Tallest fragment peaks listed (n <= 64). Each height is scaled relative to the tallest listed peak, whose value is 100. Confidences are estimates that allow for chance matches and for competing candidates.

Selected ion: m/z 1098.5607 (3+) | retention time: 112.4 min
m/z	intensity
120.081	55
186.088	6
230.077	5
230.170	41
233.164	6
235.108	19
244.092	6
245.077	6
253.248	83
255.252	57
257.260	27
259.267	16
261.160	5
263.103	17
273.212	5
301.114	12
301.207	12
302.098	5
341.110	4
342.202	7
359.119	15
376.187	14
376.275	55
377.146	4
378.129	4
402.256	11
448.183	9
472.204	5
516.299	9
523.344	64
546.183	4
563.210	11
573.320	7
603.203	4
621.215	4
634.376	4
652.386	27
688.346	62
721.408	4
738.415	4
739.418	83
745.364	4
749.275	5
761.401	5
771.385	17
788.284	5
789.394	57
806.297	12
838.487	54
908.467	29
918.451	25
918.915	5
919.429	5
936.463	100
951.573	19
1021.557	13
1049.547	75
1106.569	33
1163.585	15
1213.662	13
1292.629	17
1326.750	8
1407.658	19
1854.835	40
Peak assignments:
mz,ion
376.275,y1 +K(tmt)
523.344,y2 +F
652.386,y3 +E
739.418,y4 +S
838.487,y5 +V
951.573,y6 +L
1213.662,y8 +DF
1326.750,y9 +L
301.207,b1 +(tmt)-A
402.256,b2 +T
516.299,b3 +N
573.320,b4 +G
688.346,b5 +D
789.394,b6 +T
936.463,b7 +F
1049.547,b8 +L
1106.569,b9 +G
1163.585,b10 +G
1292.629,b11 +E
1407.658,b12 +D
1854.835,b16
634.376,y3-H2O
721.408,y4-H2O
771.385,b6-H2O
918.451,b7-H2O
919.429,b7-NH3
273.212,a1
761.401,a6
908.467,a7
1021.557,a8
186.088,internal NA
230.077,internal DN
233.164,internal FL-CO
235.108,internal DF-CO
244.092,internal GGE
245.077,internal ED
261.160,internal FL
263.103,internal DF
301.114,internal DNA
302.098,internal GED
342.202,internal LLD
359.119,internal GGED
376.187,internal LDF
377.146,internal FDN
378.129,internal DFD
448.183,internal FDNA
120.081,immonium F
230.170,cleaved tag
Assignment: (tmt)-ATNGDTFLGGEDFDNALLDFLVSEFK(tmt)
Confidence in the match: 0.99
Molecular formula: C144[13C]8H227N31[15N]2O48 | Calculated mass: 3292.6545 Da | Share of listed intensity explained: 82% | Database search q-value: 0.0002 | Neutral mass: 3292.660 Da | Order not fixed by the main ion series: F13-A16, D19-F20

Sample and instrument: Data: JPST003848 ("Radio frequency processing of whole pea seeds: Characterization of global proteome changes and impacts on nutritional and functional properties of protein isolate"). This sample is of Lathyrus oleraceus subsp. oleraceus origin. Experimental condition: material: seed protein isolate. Digest: trypsin. The spectra were recorded on Q Exactive.